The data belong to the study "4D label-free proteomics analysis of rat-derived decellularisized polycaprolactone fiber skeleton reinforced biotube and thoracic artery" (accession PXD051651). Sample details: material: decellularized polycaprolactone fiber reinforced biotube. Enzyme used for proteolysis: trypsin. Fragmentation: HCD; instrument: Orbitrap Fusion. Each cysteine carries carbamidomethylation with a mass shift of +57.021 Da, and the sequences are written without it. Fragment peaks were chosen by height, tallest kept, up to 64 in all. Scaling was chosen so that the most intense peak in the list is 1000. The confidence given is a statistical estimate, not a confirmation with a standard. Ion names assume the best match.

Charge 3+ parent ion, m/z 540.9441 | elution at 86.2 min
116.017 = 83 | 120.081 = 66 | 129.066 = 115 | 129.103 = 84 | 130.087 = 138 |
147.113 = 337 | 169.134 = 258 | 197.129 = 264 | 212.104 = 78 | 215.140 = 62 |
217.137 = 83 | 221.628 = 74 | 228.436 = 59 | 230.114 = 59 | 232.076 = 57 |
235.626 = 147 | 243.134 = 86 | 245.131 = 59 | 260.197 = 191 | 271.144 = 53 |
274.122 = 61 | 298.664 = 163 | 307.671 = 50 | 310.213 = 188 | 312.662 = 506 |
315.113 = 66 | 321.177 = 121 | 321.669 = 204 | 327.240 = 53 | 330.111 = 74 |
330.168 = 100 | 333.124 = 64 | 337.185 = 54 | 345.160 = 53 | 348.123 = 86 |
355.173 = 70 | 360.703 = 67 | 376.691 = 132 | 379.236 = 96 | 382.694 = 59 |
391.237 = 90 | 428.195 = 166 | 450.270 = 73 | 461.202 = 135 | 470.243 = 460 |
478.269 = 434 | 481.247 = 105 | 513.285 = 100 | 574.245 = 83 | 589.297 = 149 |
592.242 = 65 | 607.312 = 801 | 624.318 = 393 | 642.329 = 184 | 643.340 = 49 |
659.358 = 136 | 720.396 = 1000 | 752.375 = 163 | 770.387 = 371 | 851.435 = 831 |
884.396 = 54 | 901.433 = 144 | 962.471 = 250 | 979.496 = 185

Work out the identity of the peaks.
{"147.113": "y1 +K", "260.197": "y2 +I", "391.237": "y3 +M", "478.269": "y4 +S", "607.312": "y5 +E", "720.396": "y6 +L", "360.703": "y6²⁺", "851.435": "y7 +M", "979.496": "y8 +Q", "197.129": "b2 +PV", "310.213": "b3 +I", "470.243": "b4 +C", "642.329": "b6 +AT", "770.387": "b7 +Q", "901.433": "b8 +M", "129.103": "y1-H2O", "130.087": "y1-NH3", "589.297": "y5-H2O", "962.471": "y8-NH3", "481.247": "y8-H2O²⁺", "624.318": "b6-H2O", "752.375": "b7-H2O", "884.396": "b8-NH3", "169.134": "a2", "212.104": "internal TQ-H2O", "215.140": "internal LE-CO", "217.137": "internal ML-CO", "230.114": "internal TQ", "232.076": "internal CA", "243.134": "internal LE", "245.131": "internal ML", "274.122": "internal IC", "315.113": "internal CAT-H2O", "330.111": "internal ESM-H2O", "330.168": "internal LES", "333.124": "internal CAT", "345.160": "internal ICA", "348.123": "internal ESM"}

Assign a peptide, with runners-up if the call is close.
PVICATQMLESMIK
ID confidence: firm

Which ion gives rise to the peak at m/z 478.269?
m/z 478.269, ion y4, the last 4 residues (SMIK), charge 1+.

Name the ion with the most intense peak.
At m/z 720.396 the ion is y6, which denotes the last 6 residues (LESMIK), charge 1+.